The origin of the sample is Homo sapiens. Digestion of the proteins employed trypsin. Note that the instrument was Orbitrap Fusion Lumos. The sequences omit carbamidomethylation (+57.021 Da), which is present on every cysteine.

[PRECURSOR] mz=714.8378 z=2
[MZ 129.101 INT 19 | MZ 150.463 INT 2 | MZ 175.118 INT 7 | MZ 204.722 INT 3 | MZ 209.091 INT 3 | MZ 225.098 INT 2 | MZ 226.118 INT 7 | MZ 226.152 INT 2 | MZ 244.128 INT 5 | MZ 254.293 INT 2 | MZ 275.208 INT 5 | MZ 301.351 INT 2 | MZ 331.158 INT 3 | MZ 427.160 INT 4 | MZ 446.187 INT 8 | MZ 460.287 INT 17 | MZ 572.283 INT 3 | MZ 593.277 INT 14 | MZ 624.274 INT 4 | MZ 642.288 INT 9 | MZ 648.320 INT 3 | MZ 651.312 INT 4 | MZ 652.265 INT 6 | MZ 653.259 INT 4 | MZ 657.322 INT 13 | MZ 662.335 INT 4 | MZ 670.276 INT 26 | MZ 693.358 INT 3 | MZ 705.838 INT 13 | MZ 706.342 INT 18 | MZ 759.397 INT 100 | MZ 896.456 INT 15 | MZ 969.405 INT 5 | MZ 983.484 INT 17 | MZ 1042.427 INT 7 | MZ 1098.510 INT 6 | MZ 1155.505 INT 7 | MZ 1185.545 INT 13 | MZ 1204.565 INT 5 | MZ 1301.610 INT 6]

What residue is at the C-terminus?
It is arginine (R).

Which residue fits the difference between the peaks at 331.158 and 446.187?
They sit 115.029 apart, and that matches aspartate (D) (residue mass 115.027).

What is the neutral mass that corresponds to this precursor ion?
Mass (neutral) 1427.661 Da, computed as (m/z − 1.00728) × 2.

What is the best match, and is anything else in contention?
DKSDSHPSDALTR [almost certain]

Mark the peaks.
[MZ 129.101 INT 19 unknown | MZ 150.463 INT 2 unknown | MZ 175.118 INT 7 y1 | MZ 204.722 INT 3 unknown | MZ 209.091 INT 3 unknown | MZ 225.098 INT 2 internal-SH | MZ 226.118 INT 7 b2-H2O | MZ 226.152 INT 2 unknown | MZ 244.128 INT 5 b2 | MZ 254.293 INT 2 unknown | MZ 275.208 INT 5 unknown | MZ 301.351 INT 2 unknown | MZ 331.158 INT 3 b3 | MZ 427.160 INT 4 unknown | MZ 446.187 INT 8 b4 | MZ 460.287 INT 17 y4 | MZ 572.283 INT 3 unknown | MZ 593.277 INT 14 y11(2+) | MZ 624.274 INT 4 unknown | MZ 642.288 INT 9 unknown | MZ 648.320 INT 3 y12-H2O(2+) | MZ 651.312 INT 4 unknown | MZ 652.265 INT 6 b6-H2O | MZ 653.259 INT 4 b6-NH3 | MZ 657.322 INT 13 y12(2+) | MZ 662.335 INT 4 unknown | MZ 670.276 INT 26 b6 | MZ 693.358 INT 3 unknown | MZ 705.838 INT 13 precursor-H2O(2+) | MZ 706.342 INT 18 precursor-H2O(2+) isotope | MZ 759.397 INT 100 y7 | MZ 896.456 INT 15 y8 | MZ 969.405 INT 5 unknown | MZ 983.484 INT 17 y9 | MZ 1042.427 INT 7 unknown | MZ 1098.510 INT 6 y10 | MZ 1155.505 INT 7 unknown | MZ 1185.545 INT 13 y11 | MZ 1204.565 INT 5 unknown | MZ 1301.610 INT 6 unknown]

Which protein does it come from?
Very long-chain specific acyl-CoA dehydrogenase, mitochondrial (ACADVL, P49748), residues 50 to 62.

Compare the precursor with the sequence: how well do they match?
Calculation gives m/z 714.8393, hence an error of -2.1 ppm.

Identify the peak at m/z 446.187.
mz=446.187; ion=b4; description=the first 4 residues (DKSD), charge 1+

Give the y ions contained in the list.
y1, y4, y7, y8, y9, y10, y11 and y12.